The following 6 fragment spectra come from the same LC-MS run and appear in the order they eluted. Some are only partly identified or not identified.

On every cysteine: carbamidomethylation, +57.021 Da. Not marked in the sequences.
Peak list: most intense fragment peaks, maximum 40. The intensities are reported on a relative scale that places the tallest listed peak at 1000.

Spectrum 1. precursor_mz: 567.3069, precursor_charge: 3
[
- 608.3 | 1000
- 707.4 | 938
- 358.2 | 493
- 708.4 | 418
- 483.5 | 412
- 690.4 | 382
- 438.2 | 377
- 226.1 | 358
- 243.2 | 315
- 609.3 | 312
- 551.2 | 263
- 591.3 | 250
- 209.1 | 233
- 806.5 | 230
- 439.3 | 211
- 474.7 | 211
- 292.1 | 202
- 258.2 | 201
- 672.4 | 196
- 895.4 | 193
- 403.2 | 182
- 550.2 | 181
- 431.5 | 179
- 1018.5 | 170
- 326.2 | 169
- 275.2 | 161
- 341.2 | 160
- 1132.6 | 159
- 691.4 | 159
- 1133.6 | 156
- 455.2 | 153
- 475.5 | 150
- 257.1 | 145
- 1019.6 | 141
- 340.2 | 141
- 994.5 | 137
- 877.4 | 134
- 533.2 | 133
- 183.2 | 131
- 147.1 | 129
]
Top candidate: NKDPLNET(-h2o)VVGLYQK - uncertain, 45% / NKDPLNE(-h2o)TVVGLYQK - outside chance, 30% / NKD(-h2o)PLNETVVGLYQK - outside chance, 5%
Positional isomers that this scan does not fully resolve.
Peak labels, assuming the first:
| m/z | ion |
|---|---|
| 147.1 | y1 |
| 226.1 | b2-NH3 |
| 243.2 | b2 |
| 257.1 | y2-H2O |
| 258.2 | y2-NH3 |
| 275.2 | y2 |
| 340.2 | b3-H2O |
| 341.2 | b3-NH3 |
| 358.2 | b3 |
| 438.2 | y3 |
| 455.2 | b4 |
| 550.2 | b5-H2O |
| 551.2 | y4 or b5-NH3 |
| 591.3 | y5-NH3 |
| 608.3 | y5 |
| 609.3 | y5 isotope |
| 672.4 | y12++ |
| 707.4 | y6 |
| 708.4 | y6 isotope |
| 806.5 | y7 |
| 877.4 | b8-NH3 |
| 1018.5 | y9 |
| 1132.6 | y10 |

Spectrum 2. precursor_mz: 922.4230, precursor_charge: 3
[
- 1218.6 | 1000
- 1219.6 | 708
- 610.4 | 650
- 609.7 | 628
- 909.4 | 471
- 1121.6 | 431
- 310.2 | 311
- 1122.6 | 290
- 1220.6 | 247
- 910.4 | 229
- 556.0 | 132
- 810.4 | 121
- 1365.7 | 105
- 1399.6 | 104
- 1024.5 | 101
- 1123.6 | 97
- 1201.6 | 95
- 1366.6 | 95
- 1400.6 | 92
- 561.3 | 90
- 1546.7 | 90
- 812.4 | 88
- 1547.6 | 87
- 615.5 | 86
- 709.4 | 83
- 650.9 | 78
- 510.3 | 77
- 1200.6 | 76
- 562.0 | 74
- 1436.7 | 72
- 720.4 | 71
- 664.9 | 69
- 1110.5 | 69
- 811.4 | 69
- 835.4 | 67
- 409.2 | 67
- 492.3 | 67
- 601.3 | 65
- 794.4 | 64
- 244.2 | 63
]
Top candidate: FSKEEVDQM(ox)FAAFPPDVTGNLDYK with an M+1 precursor - uncertain, 40% / FSKEEVDQ(deam)M(ox)FAAFPPDVTGNLDYK - outside chance, 35%
Peak labels, assuming the first:
| m/z | ion |
|---|---|
| 310.2 | y2 |
| 492.3 | b4 |
| 556.0 | b9++ |
| 561.3 | y10++ |
| 609.7 | y11++ |
| 664.9 | b11++ |
| 709.4 | y6 |
| 720.4 | b6 |
| 810.4 | y7 |
| 811.4 | y7 isotope |
| 835.4 | b7 |
| 909.4 | y8 |
| 910.4 | y8 isotope |
| 1024.5 | y9 |
| 1110.5 | b9 |
| 1121.6 | y10 |
| 1122.6 | y10 isotope |
| 1200.6 | y11-H2O |
| 1201.6 | y21++ or y11-NH3 |
| 1218.6 | y11 |
| 1219.6 | y11 isotope |
| 1365.7 | y12 |
| 1366.6 | y12 isotope |
| 1399.6 | b12 |
| 1400.6 | b12 isotope |
| 1436.7 | y13 |
| 1546.7 | b13 |
| 1547.6 | b13 isotope |

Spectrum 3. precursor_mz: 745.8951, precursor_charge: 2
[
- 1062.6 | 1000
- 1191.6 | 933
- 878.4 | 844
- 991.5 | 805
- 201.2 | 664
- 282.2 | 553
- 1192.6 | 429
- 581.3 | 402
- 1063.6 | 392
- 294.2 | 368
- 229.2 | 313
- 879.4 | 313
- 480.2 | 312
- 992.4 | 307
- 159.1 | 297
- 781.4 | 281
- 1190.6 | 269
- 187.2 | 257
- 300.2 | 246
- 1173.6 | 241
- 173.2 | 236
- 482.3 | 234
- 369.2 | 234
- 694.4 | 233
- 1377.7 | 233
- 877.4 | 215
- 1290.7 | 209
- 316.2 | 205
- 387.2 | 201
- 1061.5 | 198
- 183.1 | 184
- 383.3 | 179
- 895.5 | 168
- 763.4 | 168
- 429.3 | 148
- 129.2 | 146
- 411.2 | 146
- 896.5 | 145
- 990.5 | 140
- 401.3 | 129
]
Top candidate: LSVEALN(-nh3)SLTGEFK - favoured, 70%
Peak labels:
| m/z | ion |
|---|---|
| 129.2 | y1-H2O |
| 173.2 | a2 |
| 183.1 | b2-H2O |
| 201.2 | b2 |
| 282.2 | b3-H2O |
| 294.2 | y2 |
| 300.2 | b3 |
| 401.3 | a4 |
| 411.2 | b4-H2O |
| 429.3 | b4 |
| 480.2 | y4 |
| 482.3 | b5-H2O |
| 581.3 | y5 |
| 694.4 | y6 |
| 763.4 | y7-H2O |
| 781.4 | y7 |
| 878.4 | y8 |
| 879.4 | y8 isotope |
| 991.5 | y9 |
| 992.4 | y9 isotope |
| 1062.6 | y10 |
| 1063.6 | y10 isotope |
| 1173.6 | y11-H2O |
| 1191.6 | y11 |
| 1192.6 | y11 isotope |
| 1290.7 | y12 |
| 1377.7 | y13 |

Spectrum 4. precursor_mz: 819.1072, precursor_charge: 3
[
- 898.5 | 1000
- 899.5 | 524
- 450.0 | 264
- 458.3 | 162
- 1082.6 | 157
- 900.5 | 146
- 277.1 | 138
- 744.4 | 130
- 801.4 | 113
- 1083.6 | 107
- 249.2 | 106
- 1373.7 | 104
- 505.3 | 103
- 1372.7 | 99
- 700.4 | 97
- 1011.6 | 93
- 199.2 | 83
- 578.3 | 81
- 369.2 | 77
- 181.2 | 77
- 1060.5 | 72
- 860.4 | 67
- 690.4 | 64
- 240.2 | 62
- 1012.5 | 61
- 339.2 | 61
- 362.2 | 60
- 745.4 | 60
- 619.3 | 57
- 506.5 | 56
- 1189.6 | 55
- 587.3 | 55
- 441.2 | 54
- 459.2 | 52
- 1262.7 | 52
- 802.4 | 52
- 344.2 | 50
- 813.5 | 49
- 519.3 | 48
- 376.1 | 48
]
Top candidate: LYVEPAAPLGAPTYIPTLEPVSR with an M+1 precursor - uncertain, 40%
Peak labels:
| m/z | ion |
|---|---|
| 181.2 | y3++ |
| 249.2 | a2 |
| 277.1 | b2 |
| 344.2 | y3-NH3 |
| 376.1 | b3 |
| 441.2 | y4-NH3 |
| 450.0 | y8++ |
| 458.3 | y4 |
| 459.2 | y4 isotope |
| 505.3 | b4 |
| 587.3 | y5 |
| 700.4 | y6 |
| 744.4 | b7 |
| 745.4 | b7 isotope |
| 801.4 | y7 |
| 802.4 | y7 isotope |
| 898.5 | y8 |
| 899.5 | y8 isotope |
| 1011.6 | y9 |
| 1012.5 | y9 isotope |
| 1082.6 | b11 |
| 1083.6 | b11 isotope |
| 1262.7 | b13-H2O |
| 1372.7 | y12 |
| 1373.7 | y12 isotope |

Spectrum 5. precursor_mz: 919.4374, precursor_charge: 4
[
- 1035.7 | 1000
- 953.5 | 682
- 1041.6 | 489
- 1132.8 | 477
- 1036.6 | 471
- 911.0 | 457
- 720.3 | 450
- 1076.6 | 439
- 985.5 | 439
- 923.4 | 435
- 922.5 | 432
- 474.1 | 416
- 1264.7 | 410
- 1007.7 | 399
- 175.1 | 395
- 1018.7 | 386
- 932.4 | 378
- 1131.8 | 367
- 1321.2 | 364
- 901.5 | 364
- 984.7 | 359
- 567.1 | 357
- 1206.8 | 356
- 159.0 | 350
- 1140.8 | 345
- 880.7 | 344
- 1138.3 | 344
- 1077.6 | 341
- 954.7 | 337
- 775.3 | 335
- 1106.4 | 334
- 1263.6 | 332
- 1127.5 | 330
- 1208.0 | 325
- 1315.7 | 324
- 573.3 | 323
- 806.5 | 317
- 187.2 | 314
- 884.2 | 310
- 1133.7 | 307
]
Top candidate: KIEFEQFLPMMQAISNN(-nh3)KDQATYEDFVEGLR - outside chance, 20% / KIEFEQFLPMMQAISNNKDQ(-nh3)ATYEDFVEGLR - outside chance, 15% / KIEFEQFLPMMQAISN(-nh3)NKDQATYEDFVEGLR - outside chance, 5%
Positional isomers that this scan does not fully resolve.
Peak labels, assuming the first:
| m/z | ion |
|---|---|
| 175.1 | y1 |
| 474.1 | y4 |
| 567.1 | b9++ |
| 573.3 | y5 |
| 720.3 | y6 |
| 775.3 | b6 |
| 884.2 | y15++ |
| 922.5 | b7 |
| 1035.7 | b8 |
| 1036.6 | b8 isotope |
| 1041.6 | y18++ |
| 1127.5 | y9 |
| 1206.8 | y21++ |
| 1263.6 | b10 |

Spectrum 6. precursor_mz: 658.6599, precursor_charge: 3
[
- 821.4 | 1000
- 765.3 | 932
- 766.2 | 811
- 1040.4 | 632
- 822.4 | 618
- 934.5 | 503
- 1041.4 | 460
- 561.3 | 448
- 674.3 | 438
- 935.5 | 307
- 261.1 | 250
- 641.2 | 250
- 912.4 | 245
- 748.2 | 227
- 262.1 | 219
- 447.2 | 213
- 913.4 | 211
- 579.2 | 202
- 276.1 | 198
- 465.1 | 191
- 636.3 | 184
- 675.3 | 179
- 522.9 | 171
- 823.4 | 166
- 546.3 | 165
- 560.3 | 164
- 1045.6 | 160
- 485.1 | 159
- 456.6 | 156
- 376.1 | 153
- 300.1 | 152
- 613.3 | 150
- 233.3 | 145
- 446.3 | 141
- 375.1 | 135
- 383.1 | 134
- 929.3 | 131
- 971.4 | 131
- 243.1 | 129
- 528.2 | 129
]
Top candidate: (fo)-IGHENGEFQIFLDALDK - favoured, 80%
Peak labels:
| m/z | ion |
|---|---|
| 233.3 | b4++ |
| 262.1 | y2 |
| 375.1 | y3 |
| 383.1 | b7++ |
| 446.3 | y4 |
| 447.2 | b4-H2O |
| 456.6 | b8++ |
| 465.1 | b4 |
| 522.9 | y9-H2O++ |
| 561.3 | y5 |
| 579.2 | b5 |
| 636.3 | b6 |
| 674.3 | y6 |
| 675.3 | y6 isotope |
| 748.2 | b7-NH3 |
| 765.3 | b7 |
| 821.4 | y7 |
| 822.4 | y7 isotope |
| 912.4 | b8 |
| 934.5 | y8 |
| 935.5 | y8 isotope |
| 1040.4 | b9 |
| 1041.4 | b9 isotope |

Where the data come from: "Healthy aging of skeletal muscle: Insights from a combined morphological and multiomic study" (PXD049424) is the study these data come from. The sample analysed here came from Homo sapiens. Sample details: material: skeletal muscle biopsy; clinical group: healthy (no neuromuscular disorder); extract: whole tissue protein lysate, tryptic digest. Protease: trypsin. The instrument was Orbitrap Fusion Lumos, and the fragmentation method was HCD. Fragments were measured at unit resolution, so match them within 0.5 m/z.